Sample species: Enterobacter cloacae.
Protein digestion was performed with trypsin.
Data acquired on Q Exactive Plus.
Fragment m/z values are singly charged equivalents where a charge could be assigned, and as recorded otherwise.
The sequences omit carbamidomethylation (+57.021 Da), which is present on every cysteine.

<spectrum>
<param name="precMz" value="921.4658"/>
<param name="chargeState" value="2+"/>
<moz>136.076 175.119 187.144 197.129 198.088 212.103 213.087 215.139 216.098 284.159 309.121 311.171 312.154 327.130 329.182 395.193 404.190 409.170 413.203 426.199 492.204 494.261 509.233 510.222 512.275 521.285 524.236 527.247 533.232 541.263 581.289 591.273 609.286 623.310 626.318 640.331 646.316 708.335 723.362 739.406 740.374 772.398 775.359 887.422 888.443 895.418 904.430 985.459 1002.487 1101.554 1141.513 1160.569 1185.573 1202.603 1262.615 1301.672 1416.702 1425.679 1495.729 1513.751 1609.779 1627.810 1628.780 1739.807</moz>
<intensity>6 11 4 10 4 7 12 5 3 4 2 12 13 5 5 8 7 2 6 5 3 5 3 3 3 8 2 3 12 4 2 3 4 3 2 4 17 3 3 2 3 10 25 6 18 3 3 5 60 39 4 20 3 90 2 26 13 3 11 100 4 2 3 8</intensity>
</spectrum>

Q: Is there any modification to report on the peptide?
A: No reportable modification.

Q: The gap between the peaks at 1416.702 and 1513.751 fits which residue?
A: Measured gap 97.049 versus residue mass 97.053: a match to proline (P).

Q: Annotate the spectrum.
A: 175.119 [y1] | 187.144 [a2] | 197.129 [b2-H2O] | 198.088 [int(TN-H2O)] | 212.103 [int(NP)] | 213.087 [int(PD)] | 215.139 [b2] | 216.098 [int(TN)] | 311.171 [b3-H2O] | 312.154 [b3-NH3] | 327.130 [int(NPD)] | 329.182 [b3] | 404.190 [y3] | 413.203 [int(PDVT)] | 426.199 [int(NPDV)] | 512.275 [int(PDVTV)] | 524.236 [b5-NH3] | 533.232 [y4] | 541.263 [b5] | 623.310 [b6-NH3] | 626.318 [int(PDVTVN)] | 640.331 [b6] | 646.316 [y5] | 723.362 [b7-H2O] | 775.359 [y6] | 888.443 [y7] | 985.459 [y8-NH3] | 1002.487 [y8] | 1101.554 [y9] | 1185.573 [y10-NH3] | 1202.603 [y10] | 1301.672 [y11] | 1416.702 [y12] | 1495.729 [y13-H2O] | 1513.751 [y13] | 1609.779 [y14-H2O]

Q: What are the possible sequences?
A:
- LTNPDVTVNLEIENDR | 99%

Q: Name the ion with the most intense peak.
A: That's y13 at m/z 1513.751, in other words the last 13 residues (PDVTVNLEIENDR), charge 1+.

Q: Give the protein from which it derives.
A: tRNA sulfurtransferase (thiI, A0A2T4XZG5), residues 143 to 158.